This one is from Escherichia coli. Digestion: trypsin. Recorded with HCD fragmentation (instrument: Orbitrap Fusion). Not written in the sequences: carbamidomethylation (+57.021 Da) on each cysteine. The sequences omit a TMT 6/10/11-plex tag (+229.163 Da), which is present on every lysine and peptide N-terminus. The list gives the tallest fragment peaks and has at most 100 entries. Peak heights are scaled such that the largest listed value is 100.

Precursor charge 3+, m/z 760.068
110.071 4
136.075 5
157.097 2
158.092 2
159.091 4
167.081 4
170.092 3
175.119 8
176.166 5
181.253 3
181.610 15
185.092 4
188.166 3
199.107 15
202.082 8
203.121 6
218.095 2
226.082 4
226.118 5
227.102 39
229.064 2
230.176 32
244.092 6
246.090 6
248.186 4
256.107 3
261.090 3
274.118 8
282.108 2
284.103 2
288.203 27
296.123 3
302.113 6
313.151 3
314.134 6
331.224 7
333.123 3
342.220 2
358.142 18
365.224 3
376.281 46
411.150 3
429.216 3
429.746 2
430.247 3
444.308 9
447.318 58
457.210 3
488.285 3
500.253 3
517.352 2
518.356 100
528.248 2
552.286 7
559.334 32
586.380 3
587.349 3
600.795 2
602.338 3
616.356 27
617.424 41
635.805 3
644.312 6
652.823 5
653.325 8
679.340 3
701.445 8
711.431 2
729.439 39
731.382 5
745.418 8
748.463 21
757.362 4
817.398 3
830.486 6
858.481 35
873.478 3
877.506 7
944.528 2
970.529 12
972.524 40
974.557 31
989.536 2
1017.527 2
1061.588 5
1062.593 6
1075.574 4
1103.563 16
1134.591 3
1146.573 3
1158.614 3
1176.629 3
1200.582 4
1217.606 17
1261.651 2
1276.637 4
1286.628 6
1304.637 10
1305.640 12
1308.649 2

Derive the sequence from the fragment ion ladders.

Neutral precursor mass: 2277.182 Da, from m/z 760.068 at charge 3+.

We read the y series from the C-terminus, starting from water plus a proton (19.018):
y1 376.281: +357.263 = K(+229.16)
y2 447.318: +71.037 = A
y3 518.356: +71.038 = A
y4 617.424: +99.068 = V
y5 748.463: +131.039 = M
y6 877.506: +129.043 = E
y7 974.557: +97.051 = P
y8 1061.588: +87.031 = S
Last y ion to whole peptide (MH+): 1216.60 = residues left unassigned

From the N-terminus, the b series, with one proton (1.007) as its origin:
b1 331.224: +330.217 = T with the terminal +229.16
b2 444.308: +113.084 = L/I
b3 559.334: +115.026 = D
b4 616.356: +57.022 = G
b5 729.439: +113.083 = L/I
b6 858.481: +129.042 = E
b7 972.524: +114.043 = N
b8 1103.563: +131.039 = M
b9 1217.606: +114.043 = N
b10 1304.637: +87.031 = S

The matched peptide reads TIDGLENMNSPEMVAAK and has a calculated mass of 2277.175 Da. The mass differences alone cannot distinguish L from I.

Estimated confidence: secure
Identified fragments: 376.281 -> y(1); 447.318 -> y(2); 518.356 -> y(3); 617.424 -> y(4); 748.463 -> y(5); 877.506 -> y(6); 974.557 -> y(7); 1061.588 -> y(8); 331.224 -> b(1); 444.308 -> b(2); 559.334 -> b(3); 616.356 -> b(4); 729.439 -> b(5); 858.481 -> b(6); 972.524 -> b(7); 1103.563 -> b(8); 1217.606 -> b(9); 1304.637 -> b(10); 430.247 -> y(6)-H2O++; 1158.614 -> y(9)-NH3; 711.431 -> b(5)-H2O; 1200.582 -> b(9)-NH3; 1286.628 -> b(10)-H2O; 701.445 -> a(5); 830.486 -> a(6); 944.528 -> a(7); 1075.574 -> a(8); 157.097 -> int SP-CO; 167.081 -> int SP-H2O; 185.092 -> int SP; 199.107 -> int PE-CO; 202.082 -> int NS; 218.095 -> int NM-CO; 226.082 -> int EN-H2O; 227.102 -> int PE; 244.092 -> int EN; 246.090 -> int NM; 261.090 -> int EM; 296.123 -> int SPE-H2O; 314.134 -> int SPE; 333.123 -> int MNS; 358.142 -> int PEM; 1062.593 -> y(8) isotope; 1305.640 -> b(10) isotope